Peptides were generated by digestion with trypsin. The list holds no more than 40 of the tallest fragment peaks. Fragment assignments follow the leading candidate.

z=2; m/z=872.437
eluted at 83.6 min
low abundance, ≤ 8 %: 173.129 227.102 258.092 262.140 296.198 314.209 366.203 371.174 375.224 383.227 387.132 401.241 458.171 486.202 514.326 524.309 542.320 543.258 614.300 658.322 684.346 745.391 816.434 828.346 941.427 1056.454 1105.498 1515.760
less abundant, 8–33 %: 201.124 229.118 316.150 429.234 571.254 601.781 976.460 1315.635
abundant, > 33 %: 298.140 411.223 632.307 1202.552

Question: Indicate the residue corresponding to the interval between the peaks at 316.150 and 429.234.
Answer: The separation is 113.084, consistent with leucine or isoleucine (L/I) at residue mass 113.084.

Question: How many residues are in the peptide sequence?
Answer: Residue count: 15.

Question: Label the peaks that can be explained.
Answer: 262.140 y2 +DK, 375.224 y3 +I, 632.307 y5 +PC(+57.02), 745.391 y6 +L, 816.434 y7 +A, 976.460 y8 +C(+57.02), 1105.498 y9 +E, 1202.552 y10 +P, 601.781 y10++, 1315.635 y11 +I, 658.322 y11++, 1515.760 y13 +SI, 229.118 b2 +DI, 316.150 b3 +S, 429.234 b4 +I, 542.320 b5 +I, 614.300 y5-H2O, 298.140 b3-H2O, 411.223 b4-H2O, 524.309 b5-H2O, 201.124 a2, 401.241 a4, 514.326 a5, 227.102 int(PE), 258.092 int(PC(+57.02)), 296.198 int(ISI-H2O), 314.209 int(ISI), 371.174 int(LPC(+57.02)), 387.132 int(PEC(+57.02)), 458.171 int(PEC(+57.02)A), 486.202 int(PC(+57.02)ID), 571.254 int(PEC(+57.02)AL)

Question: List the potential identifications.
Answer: DISIIPEC(+57.02)ALPC(+57.02)IDK
Confidence: 99%

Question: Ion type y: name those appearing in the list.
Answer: y2, y3, y5, y6, y7, y8, y9, y10, y11 and y13.